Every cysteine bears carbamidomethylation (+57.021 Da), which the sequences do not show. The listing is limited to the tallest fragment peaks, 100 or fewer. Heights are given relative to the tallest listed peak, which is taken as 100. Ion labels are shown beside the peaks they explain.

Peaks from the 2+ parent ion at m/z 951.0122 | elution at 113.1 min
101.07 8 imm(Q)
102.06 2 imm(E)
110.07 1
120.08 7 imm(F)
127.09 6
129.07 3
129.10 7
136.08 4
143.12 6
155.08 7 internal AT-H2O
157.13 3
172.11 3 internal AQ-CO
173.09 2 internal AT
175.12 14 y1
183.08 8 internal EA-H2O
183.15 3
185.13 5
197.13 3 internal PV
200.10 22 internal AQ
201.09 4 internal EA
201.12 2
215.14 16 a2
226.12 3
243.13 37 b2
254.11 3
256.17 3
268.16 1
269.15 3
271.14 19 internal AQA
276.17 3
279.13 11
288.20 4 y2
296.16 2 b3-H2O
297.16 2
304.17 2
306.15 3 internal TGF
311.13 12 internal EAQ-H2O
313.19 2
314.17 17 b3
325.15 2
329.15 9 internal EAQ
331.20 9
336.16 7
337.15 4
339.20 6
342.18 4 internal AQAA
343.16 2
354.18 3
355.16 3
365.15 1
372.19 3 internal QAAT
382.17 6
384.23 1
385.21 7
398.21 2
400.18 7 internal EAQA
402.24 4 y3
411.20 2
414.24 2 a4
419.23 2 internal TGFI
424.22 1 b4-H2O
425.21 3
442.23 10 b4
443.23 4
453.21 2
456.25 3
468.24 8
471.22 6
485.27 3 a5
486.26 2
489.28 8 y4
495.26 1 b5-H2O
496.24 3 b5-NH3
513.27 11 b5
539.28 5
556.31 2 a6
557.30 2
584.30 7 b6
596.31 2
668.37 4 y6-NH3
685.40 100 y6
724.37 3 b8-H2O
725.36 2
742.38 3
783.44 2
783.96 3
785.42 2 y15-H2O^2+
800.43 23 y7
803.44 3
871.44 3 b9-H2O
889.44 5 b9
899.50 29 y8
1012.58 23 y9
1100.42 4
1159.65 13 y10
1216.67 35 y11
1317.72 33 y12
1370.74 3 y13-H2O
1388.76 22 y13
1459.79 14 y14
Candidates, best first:
1. LEAQAATGFIVDPVSNLR (99%)
Modified residues: none | Elemental formula: C84H137N23O27 | Calculated monoisotopic mass: 1900.0054 Da | Matched intensity: 76% | Bond coverage: 15 of 17 | From protein: Desmoplakin (DSP, P15924) | Protein's organism: Homo sapiens | Measured neutral mass: 1900.010 Da | Cleavage: one end was not made by the enzyme

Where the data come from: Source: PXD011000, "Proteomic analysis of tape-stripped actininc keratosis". Sample origin: Homo sapiens. Tape-stripped stratum corneum; RapiGest extraction with sonication and heating, TCEP reduction, iodoacetamide alkylation, trypsin digestion, Oasis HLB desalting; label-free LC-MS/MS on Q Exactive. The sample: material: skin stratum corneum (tape strip); clinical group: actinic keratosis lesion. Protease used: trypsin. Spectra were acquired by HCD fragmentation; the instrument was Q Exactive.